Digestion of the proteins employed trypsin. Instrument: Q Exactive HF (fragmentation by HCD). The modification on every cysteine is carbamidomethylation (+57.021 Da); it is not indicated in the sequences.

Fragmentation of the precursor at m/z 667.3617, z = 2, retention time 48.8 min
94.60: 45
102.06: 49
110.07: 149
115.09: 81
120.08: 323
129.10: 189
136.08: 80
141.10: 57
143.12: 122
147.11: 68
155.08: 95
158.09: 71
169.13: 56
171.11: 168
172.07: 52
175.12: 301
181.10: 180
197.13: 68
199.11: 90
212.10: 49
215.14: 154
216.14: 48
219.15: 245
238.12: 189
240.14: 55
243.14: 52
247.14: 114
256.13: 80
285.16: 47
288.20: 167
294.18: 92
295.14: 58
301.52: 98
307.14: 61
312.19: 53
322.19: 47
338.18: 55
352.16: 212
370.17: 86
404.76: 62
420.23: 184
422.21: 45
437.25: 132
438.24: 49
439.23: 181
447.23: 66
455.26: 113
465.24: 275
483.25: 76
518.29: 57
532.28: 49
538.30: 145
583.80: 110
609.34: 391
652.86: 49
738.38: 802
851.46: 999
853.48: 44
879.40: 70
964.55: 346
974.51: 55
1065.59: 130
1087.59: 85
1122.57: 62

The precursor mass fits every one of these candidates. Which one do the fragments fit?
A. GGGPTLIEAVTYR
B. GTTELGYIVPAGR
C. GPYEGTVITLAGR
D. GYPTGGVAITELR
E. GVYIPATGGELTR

A; GGGPTLIEAVTYR. Matched b and y ions stand at 12 for A, 1 for B, 2 for C, 3 for D and 2 for E.

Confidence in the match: 0.99
Ions assigned:
851.46: y7
738.38: y6
609.34: y5
964.55: y8
175.12: y1
465.24: b6-18
352.16: b5-18
238.12: GPT-18 internal
439.23: y3
181.10: PT-18 internal
171.11: AV internal
215.14: TL internal
538.30: y4
1065.59: y9
143.12: AV-28 internal
455.26: a6
155.08: GP internal
294.18: PTL-18 internal
199.11: PT internal
370.17: b5
136.08: imm. Y
256.13: GPT internal
483.25: b6
158.09: y1-17
197.13: TL-18 internal
338.18: y2
312.19: PTL internal
243.14: IE internal
172.07: b3
102.06: imm. E
212.10: GGP internal
422.21: y3-17